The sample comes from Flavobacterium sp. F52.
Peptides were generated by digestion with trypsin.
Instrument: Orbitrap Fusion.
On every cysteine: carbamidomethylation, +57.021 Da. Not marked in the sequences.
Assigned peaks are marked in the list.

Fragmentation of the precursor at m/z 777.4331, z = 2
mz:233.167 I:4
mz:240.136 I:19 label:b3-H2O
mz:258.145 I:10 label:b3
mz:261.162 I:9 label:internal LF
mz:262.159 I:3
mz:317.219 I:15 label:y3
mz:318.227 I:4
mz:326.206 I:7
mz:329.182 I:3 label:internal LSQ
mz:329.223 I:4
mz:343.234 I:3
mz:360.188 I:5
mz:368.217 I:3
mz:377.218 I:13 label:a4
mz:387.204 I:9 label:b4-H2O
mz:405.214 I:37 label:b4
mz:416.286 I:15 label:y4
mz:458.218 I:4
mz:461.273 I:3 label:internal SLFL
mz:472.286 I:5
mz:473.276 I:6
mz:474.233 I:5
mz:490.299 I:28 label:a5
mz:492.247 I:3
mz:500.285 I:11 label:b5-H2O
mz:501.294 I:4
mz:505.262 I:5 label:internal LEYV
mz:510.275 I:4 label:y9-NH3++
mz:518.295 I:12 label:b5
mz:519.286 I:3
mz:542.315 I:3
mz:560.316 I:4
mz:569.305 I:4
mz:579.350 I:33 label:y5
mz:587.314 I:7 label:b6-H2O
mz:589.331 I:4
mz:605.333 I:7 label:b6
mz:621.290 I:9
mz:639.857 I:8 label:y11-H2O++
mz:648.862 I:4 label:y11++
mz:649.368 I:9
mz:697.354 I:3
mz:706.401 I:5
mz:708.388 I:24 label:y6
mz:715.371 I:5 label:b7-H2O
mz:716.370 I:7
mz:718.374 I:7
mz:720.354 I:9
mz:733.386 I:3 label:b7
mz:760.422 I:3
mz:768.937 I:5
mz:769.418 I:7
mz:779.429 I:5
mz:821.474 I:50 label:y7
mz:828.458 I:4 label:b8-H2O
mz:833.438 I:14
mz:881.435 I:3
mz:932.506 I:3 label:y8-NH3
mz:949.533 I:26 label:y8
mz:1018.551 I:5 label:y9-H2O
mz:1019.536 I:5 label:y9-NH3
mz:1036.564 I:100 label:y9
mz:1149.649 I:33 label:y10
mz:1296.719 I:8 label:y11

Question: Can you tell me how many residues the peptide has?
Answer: It contains 14 residues.

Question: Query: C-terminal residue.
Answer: Lysine, K.

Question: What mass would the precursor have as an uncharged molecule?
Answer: 1552.852 Da; that is (m/z − 1.00728) times 2.

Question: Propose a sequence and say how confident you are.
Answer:
  GSLFLSQLEYVIGK, very strong

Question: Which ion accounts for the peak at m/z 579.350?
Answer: The peak at m/z 579.350 belongs to y5, i.e. the last 5 residues (YVIGK), charge 1+.

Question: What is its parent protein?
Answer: Peptidase M1 membrane alanine aminopeptidase domain-containing protein (BB050_01412, A0AAC9D152, Flavobacterium anhuiense), residues 467 to 480; the same sequence is also encoded elsewhere (other genes: 2).

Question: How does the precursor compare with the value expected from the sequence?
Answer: The theoretical m/z is 777.4323, which gives an error of +1.0 ppm.

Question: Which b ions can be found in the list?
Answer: b3, b4, b5, b6 and b7.